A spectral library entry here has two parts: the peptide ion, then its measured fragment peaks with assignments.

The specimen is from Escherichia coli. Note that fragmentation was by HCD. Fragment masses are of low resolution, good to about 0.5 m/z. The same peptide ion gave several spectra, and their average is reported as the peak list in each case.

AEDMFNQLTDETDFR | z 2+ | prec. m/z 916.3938
```text
201.14, 140 [b2]
782.31, 334 [y6]
883.38, 982 [y7]
932.46, 88 [b8-NH3]
996.45, 999 [y8]
1106.62, 96 [y9-H2O]
1124.58, 438 [y9]
1238.56, 868 [y10]
1260.65, 99
1385.62, 463 [y11]
```
Reliability: almost certain